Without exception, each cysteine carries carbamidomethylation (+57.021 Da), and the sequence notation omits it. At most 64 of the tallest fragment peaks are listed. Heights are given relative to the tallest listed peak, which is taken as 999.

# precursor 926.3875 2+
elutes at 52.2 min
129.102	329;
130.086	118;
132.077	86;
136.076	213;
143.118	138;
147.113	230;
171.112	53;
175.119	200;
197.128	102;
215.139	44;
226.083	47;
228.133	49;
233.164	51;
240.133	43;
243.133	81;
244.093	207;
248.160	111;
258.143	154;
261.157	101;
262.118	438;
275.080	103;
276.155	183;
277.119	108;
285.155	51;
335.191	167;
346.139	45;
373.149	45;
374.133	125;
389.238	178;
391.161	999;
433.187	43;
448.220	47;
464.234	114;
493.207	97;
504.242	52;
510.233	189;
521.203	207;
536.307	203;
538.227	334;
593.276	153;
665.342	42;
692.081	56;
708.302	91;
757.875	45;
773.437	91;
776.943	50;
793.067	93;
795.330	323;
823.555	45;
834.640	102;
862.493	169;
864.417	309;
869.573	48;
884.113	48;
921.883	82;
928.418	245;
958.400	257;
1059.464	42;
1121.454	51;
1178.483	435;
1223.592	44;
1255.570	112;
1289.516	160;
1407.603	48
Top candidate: GLNCTQGYYSDEESTK
Assignment confidence: 0.99
Molecular formula: C76H114N20O32S; Share of listed intensity explained: 32%; Bond coverage: 12 of 15; Protein match: long-chain-fatty-acid--CoA ligase (A0A3Q0KRY0); Position in protein: 487-502
Assignments:
129.10,y1-18
130.09,y1-17
136.08,imm Y
143.12,a2
147.11,y1
171.11,b2
248.16,y2
285.16,b3
335.19,y3
464.23,y4
593.28,y5
708.30,y6
795.33,y7
958.40,y8
1121.45,y9
1178.48,y10
1289.52,y11-17

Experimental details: This sample is of Schistosoma mansoni origin. Sample details: material: male posterior third (back end); time: adult, 45 days after mouse infection; sex: male. Protease for the digest: trypsin.